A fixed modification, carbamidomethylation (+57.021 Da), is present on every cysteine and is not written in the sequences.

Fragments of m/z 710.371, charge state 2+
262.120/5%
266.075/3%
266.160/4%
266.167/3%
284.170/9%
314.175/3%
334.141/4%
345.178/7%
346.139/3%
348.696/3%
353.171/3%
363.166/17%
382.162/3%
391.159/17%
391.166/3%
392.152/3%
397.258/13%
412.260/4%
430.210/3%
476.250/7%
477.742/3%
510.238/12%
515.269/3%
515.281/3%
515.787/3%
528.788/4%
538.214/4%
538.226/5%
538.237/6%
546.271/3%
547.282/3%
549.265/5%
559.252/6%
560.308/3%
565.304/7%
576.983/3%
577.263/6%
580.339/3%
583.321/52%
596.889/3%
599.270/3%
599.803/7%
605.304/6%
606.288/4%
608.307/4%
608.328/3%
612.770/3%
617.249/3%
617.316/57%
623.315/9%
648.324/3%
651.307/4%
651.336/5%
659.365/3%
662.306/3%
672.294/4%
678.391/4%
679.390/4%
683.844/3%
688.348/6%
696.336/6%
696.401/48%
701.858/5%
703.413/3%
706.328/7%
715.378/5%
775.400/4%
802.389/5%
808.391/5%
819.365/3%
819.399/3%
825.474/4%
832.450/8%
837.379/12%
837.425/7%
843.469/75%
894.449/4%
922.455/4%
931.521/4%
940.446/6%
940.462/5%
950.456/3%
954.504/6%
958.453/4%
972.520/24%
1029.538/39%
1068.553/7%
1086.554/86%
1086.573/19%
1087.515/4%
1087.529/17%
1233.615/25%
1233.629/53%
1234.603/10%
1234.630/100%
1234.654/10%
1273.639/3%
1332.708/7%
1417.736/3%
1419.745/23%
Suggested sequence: SVFGGEFLGEIHK 0.99
Calculated monoisotopic mass: 1418.7194 Da | Protein match: VOC family protein (D1632_12815, A0A3M7L8F0) | Protein positions: 23-35 | Precursor neutral mass: 1418.727 Da
Fragment assignments:
ion	m/z
int(FGG)	262.120
y2-H2O+	266.160
y2+	284.170
int(GEF)	334.141
y3+	397.258
b5-H2O+	430.210
y9++	515.269
a6+	549.265
b6-H2O+	559.252
y5-H2O+	565.304
b6+	577.263
y5+	583.321
y11-H2O++	608.307
y11++	617.316
y6-H2O+	678.391
y6-NH3+	679.390
y6+	696.401
p-NH3++	701.858
b7-H2O+	706.328
b8-H2O+	819.399
y7-H2O+	825.474
b8+	837.425
y7+	843.469
b9+	894.449
y8-H2O+	954.504
y8+	972.520
y9+	1029.538
y10-H2O+	1068.553
y10+	1086.554
y11+	1233.629
b12+	1273.639
y12+	1332.708

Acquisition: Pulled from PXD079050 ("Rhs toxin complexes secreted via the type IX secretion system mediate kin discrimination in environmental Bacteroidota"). Biological source: Chryseobacterium nematophagum. The sample: material: culture supernatant (secreted proteins); genotype: wild type; time: overnight culture; extract: TCA precipitation. The enzyme used for digestion was trypsin. The experiment used timsTOF HT as its mass spectrometer.